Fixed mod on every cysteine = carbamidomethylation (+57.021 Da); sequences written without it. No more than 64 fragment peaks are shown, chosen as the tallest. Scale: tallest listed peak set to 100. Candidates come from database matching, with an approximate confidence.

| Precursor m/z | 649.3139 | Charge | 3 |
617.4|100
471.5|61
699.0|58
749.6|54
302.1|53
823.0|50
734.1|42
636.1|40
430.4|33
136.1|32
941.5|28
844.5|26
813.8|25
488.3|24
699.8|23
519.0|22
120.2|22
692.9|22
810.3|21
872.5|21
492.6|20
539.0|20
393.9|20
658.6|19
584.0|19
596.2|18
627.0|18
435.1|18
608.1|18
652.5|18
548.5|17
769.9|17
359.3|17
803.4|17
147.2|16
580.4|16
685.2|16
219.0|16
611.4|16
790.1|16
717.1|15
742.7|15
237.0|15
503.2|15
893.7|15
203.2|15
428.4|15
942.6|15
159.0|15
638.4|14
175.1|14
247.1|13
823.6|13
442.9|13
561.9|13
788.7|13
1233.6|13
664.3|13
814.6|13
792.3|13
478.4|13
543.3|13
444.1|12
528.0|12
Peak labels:
mz,ion
617.4,y10^2
699.0,y11^2 or b12^2
749.6,y12^2
302.1,b3
823.0,y13^2
136.1,imm. Y
120.2,imm. F
810.3,b7
872.5,y14^2
435.1,y3
893.7,y7
203.2,b2
175.1,y1 or a2
1233.6,y10
664.3,y5
792.3,y6 or b7-H2O
Peptide candidates:
* SDVFTYPDQTKNDFLR - near certain
Modified residues: none
Precursor mass error: -1.0 ppm
Matched intensity: 36%
Cleavages seen: 8 of 15
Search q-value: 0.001
Order not fixed by the main ion series: S1-D2, T5-Y6, D8-Q9, T10-K11, N12-D13, F14-R16

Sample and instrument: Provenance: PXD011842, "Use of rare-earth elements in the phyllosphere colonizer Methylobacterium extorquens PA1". The origin of the sample is Methylorubrum extorquens PA1. Conditions of this sample: strain: PA1; material: bacterial cells. Proteins were subjected to digestion with trypsin. The measurements used Orbitrap Fusion as the mass spectrometer and HCD for fragmentation. Fragment m/z values are accurate only to about 0.5.